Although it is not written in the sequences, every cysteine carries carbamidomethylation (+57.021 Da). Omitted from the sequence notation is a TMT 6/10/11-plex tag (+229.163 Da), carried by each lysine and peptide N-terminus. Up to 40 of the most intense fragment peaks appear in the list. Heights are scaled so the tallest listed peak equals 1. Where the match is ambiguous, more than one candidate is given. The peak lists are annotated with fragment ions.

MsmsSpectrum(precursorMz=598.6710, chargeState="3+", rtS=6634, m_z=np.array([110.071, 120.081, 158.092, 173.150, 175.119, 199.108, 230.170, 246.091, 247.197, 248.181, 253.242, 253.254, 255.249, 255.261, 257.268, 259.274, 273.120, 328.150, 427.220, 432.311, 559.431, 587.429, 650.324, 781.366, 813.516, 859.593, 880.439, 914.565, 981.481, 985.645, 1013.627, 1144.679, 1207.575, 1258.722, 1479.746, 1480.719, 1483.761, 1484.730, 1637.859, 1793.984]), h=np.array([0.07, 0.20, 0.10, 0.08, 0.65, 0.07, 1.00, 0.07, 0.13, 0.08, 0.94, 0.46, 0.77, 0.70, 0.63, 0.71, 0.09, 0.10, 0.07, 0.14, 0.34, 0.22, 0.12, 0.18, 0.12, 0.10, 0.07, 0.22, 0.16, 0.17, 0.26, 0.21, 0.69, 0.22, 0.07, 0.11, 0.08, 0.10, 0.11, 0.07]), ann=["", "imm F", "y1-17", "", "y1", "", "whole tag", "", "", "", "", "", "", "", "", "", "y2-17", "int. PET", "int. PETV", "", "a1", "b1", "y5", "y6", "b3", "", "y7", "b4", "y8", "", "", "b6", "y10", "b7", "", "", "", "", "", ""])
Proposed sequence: KPETVMNVFDR
How sure: 99%
Modifications: only the fixed ones
Elemental formula: C74[13C]8H134N18[15N]2O22S
Theoretical neutral mass: 1792.9911 Da
Explained intensity: 45%
Backbone bonds with an ion: 7 of 10
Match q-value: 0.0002
Source protein: Arginine-hydroxylase NDUFAF5, mitochondrial (MGAL_10B080568, A0A8B6C1P0)
Protein positions: 40-50
Species: Mytilus galloprovincialis

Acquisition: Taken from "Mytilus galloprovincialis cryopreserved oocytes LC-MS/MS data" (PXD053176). Source organism: Mytilus galloprovincialis. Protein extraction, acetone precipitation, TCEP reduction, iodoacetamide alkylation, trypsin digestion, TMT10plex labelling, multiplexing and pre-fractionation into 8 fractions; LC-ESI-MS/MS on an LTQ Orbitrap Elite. Sample details: material: oocytes; multiplexed conditions: seawater control, DMSO 1.5 M, ethylene glycol 1.5 M, each cryoprotectant with flash freezing or monitored slow freezing; fraction: 6. Digestion enzyme: trypsin. Which instrument? LTQ Orbitrap Elite.